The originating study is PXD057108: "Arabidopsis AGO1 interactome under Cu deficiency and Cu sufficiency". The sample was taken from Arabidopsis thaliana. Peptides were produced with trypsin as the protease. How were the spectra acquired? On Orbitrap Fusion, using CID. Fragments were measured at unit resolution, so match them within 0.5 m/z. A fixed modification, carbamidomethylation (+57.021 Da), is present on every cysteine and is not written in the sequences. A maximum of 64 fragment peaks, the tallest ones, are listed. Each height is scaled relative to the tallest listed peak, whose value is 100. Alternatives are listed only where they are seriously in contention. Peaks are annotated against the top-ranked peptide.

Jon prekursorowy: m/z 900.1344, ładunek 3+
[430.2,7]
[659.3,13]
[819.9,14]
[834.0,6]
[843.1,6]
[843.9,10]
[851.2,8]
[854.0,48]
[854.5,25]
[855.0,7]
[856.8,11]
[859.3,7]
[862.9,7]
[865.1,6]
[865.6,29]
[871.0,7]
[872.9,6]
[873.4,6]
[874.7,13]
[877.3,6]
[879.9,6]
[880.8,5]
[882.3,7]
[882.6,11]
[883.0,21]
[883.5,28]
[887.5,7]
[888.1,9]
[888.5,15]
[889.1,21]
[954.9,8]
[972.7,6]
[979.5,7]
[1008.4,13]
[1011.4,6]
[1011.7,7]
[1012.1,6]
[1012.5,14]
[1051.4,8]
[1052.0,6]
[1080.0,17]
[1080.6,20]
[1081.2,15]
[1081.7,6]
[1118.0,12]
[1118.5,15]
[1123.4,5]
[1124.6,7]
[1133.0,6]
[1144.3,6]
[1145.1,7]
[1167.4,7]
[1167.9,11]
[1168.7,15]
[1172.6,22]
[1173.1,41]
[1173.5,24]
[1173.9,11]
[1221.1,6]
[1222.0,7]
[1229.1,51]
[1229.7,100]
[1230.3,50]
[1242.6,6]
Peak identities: 819.9 -> y24+++; 972.7 -> y18++; 979.5 -> b19++; 1008.4 -> y19++ or b20++; 1080.0 -> y21++; 1144.3 -> y22++; 1173.1 -> y23++; 1229.1 -> y24++
Leading candidate: IQLGQGSAASITTNMLKNEGVGAFYK
Assignment confidence: 90%
Mods: none
Precursor mass error: +0.7 ppm
Share of listed intensity explained: 17%
Cleavages seen: 6 of 25
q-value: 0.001
Stretches of unproven order: I1-Q2, G6-A8, A9-E19, G20-K26